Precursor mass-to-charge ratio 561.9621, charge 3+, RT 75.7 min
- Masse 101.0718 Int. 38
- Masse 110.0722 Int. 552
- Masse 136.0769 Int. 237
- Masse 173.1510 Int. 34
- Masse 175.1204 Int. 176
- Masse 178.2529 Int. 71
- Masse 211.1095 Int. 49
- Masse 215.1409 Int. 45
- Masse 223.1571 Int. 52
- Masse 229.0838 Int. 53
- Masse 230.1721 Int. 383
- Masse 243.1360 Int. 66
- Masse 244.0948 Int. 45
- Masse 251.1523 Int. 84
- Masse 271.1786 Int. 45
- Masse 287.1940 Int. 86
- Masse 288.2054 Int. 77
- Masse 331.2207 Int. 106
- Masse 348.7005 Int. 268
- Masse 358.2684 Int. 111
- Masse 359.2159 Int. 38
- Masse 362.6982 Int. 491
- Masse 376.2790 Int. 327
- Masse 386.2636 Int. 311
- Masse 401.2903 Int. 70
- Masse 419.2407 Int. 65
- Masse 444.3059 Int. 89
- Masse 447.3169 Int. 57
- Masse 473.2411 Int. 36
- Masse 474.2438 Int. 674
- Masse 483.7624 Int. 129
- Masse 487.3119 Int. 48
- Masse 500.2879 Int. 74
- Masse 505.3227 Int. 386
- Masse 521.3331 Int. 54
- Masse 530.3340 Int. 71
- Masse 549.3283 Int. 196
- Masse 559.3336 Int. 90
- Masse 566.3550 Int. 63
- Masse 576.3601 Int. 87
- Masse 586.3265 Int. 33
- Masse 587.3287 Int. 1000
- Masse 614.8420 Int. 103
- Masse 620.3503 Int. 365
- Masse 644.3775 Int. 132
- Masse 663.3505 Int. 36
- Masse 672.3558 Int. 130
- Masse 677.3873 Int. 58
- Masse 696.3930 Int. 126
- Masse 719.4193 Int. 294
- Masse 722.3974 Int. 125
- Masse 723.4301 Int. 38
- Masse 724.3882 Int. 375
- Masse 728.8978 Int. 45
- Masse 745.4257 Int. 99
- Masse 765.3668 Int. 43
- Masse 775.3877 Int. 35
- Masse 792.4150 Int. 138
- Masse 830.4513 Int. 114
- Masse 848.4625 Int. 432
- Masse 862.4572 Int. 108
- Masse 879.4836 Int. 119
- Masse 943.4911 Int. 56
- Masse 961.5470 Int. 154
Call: (+229.16)-GVYQDM(+15.99)TNEILR (0.99)
Modifications: a TMT 6/10/11-plex tag on the N-terminus and oxidation on M6 | Theoretical neutral mass: 1682.8501 Da | Error: +8.5 ppm | Bond coverage: 11 of 11 | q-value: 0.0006
Assigned peaks: 230.17 -> tag ion | 386.26 -> b2 | 136.08 -> Imm-Y | 549.33 -> b3 | 175.12 -> y1 | 792.42 -> b5 | 644.38 -> y5 | 358.27 -> a2 | 745.43 -> y6 | 287.19 -> b1 | 288.21 -> y2 | 530.33 -> y4 | 401.29 -> y3 | 677.39 -> b4 | 943.49 -> y8-CH4SO | 521.33 -> a3 | 271.18 -> y2-NH3 | 101.07 -> Imm-Q | 775.39 -> b5-NH3

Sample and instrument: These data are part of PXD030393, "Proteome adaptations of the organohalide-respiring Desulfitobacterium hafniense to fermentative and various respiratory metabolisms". Species of origin: Desulfitobacterium hafniense DCB-2. Experimental condition: strain: DCB-2; material: cells; extract: OFF-Gel peptide fraction; fraction: 01. Protease used: trypsin. The instrument was Orbitrap Fusion Lumos, and the fragmentation method was HCD.